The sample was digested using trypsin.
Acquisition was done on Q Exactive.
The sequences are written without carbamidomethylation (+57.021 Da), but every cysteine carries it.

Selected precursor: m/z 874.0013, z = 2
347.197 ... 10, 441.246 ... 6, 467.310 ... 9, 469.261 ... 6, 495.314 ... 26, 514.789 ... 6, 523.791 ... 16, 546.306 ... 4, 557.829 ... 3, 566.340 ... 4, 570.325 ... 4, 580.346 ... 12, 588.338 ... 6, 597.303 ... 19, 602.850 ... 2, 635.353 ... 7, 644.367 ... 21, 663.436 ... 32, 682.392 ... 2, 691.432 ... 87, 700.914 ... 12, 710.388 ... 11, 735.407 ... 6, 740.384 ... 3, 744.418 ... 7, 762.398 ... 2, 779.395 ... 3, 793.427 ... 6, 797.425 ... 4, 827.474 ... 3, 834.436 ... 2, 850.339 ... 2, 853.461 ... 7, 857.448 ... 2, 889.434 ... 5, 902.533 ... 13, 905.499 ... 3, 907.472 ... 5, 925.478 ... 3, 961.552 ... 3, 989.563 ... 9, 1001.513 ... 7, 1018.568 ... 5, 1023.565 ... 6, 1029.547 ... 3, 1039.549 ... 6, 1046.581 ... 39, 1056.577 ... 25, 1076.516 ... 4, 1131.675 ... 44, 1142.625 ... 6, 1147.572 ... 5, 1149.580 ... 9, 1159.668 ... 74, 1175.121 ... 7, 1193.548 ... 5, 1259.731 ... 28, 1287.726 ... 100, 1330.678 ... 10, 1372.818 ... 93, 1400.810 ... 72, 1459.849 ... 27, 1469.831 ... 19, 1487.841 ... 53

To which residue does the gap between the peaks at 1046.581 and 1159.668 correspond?
A gap of 113.087 fits leucine or isoleucine (L/I), residue mass 113.084.

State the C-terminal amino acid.
That is leucine or isoleucine (L/I).

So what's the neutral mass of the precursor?
Computed: 1745.988 Da. Method: (m/z − 1.00728) × 2.

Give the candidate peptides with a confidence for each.
AGRPIPVPNSGIQISQL
Chance of being right: 99%

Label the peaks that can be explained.
ion	m/z
y3	347.197
a5	467.310
b5	495.314
b11-H2O(2+)	514.789
b11(2+)	523.791
y5-H2O	570.325
b12(2+)	580.346
y5	588.338
PNSGIQ internal	597.303
b13-H2O(2+)	635.353
b13(2+)	644.367
a7	663.436
b7	691.432
b14(2+)	700.914
b15(2+)	744.418
y8-H2O	827.474
b9	902.533
b10	989.563
b11-NH3	1029.547
y10-NH3	1039.549
b11	1046.581
y10	1056.577
a12	1131.675
b12-NH3	1142.625
b12	1159.668
a13	1259.731
b13	1287.726
a14	1372.818
b14	1400.810
a15	1459.849
b15-H2O	1469.831
b15	1487.841